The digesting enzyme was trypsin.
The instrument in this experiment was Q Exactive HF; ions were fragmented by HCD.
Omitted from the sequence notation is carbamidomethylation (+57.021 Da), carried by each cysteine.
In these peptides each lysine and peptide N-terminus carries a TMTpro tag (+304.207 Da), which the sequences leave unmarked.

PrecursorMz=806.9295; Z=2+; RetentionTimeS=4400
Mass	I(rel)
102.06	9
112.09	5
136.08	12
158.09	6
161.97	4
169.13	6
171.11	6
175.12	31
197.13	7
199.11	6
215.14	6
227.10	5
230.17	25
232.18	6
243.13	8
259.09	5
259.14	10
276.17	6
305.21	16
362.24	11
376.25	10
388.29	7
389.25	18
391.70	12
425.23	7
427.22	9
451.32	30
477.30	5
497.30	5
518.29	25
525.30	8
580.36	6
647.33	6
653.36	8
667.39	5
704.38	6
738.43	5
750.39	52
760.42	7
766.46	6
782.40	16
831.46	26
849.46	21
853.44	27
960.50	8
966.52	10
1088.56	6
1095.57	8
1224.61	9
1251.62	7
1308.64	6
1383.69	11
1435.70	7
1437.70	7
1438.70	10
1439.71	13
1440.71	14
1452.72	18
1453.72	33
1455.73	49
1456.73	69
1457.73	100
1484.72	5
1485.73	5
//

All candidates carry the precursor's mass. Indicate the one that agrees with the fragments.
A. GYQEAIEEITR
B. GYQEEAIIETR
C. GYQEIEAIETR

Answer: A

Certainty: high, 99%
Ion assignments:
175.12,y1
853.44,b5
831.46,y7
518.29,y4
389.25,y3
782.40,b4
305.21,intact tag
136.08,imm(Y)
362.24,b1
259.14,y2-17
966.52,b6
102.06,imm(E)
1224.61,b8
653.36,b3
525.30,b2
960.50,y8
1095.57,b7
1251.62,y10
760.42,y6
647.33,y5
276.17,y2
1088.56,y9
158.09,y1-17
497.30,a2
112.09,imm(R-17)